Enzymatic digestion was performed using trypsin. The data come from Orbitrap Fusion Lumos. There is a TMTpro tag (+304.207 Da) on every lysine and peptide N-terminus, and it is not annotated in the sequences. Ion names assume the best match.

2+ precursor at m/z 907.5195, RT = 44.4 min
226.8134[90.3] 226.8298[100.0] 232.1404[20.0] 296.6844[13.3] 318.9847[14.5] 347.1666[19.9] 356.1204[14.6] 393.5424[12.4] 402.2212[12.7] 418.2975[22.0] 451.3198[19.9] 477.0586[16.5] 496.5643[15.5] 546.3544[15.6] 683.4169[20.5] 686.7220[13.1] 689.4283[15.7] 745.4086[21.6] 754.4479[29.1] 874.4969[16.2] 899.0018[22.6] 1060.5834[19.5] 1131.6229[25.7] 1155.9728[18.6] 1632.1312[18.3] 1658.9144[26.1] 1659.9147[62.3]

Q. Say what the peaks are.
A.
| m/z | ion |
|---|---|
| 451.3198 | y1 |
| 546.3544 | b2 |
| 683.4169 | b3 |
| 689.4283 | y3 |
| 754.4479 | b4 |
| 874.4969 | y5 |
| 899.0018 | p-NH3^2 |
| 1060.5834 | y6 |
| 1131.6229 | y7 |

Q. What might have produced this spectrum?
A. QLHAWNATHK
Probability correct: 0.98

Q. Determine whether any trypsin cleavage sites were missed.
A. Zero missed sites.

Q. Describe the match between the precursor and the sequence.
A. Calculated m/z: 907.5195; error: 0.0 ppm.